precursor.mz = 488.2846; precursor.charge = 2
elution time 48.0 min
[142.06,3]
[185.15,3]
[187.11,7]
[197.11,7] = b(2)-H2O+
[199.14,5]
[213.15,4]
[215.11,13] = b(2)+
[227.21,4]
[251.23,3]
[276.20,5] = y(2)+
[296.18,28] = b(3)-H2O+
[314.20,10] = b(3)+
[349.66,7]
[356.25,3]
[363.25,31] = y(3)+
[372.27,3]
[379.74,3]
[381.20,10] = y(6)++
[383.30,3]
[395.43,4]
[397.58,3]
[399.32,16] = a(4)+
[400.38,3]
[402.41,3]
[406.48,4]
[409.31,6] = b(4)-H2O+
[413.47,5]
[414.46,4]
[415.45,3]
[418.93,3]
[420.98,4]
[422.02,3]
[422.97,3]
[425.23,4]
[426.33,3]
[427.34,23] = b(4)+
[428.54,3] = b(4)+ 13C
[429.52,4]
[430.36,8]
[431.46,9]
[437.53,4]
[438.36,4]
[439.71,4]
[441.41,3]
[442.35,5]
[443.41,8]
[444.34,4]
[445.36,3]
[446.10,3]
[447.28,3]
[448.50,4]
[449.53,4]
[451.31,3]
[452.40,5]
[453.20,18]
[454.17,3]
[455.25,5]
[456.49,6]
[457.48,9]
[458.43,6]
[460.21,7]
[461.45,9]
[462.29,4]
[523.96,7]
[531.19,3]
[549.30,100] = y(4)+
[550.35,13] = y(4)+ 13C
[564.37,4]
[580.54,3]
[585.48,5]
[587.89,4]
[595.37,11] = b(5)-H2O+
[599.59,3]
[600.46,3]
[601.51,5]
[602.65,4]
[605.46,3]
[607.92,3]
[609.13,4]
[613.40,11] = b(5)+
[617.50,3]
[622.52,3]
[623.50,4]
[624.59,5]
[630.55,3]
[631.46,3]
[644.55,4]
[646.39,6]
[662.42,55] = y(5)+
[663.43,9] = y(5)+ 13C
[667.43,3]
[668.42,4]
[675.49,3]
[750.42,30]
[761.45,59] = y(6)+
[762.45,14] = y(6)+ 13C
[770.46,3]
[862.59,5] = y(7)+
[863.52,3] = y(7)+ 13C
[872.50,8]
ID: LTVLWSTR 99%
Modifications: none; Formula: C45H74N12O12; Calculated monoisotopic mass: 974.5549 Da; Error: -0.3 ppm; Explained intensity: 54%; Bond coverage: 6 of 7

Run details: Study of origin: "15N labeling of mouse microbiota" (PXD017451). The sample: organism: Mus musculus gut microbiota; material: stool; treatment: 15N-labelled diet; mixture: labelled sample plus unlabelled day 0 reference. Digestion: trypsin. MS instrument: LTQ Orbitrap Elite | fragmentation: CID. Low-resolution MS/MS; allow 0.5 m/z on fragment masses.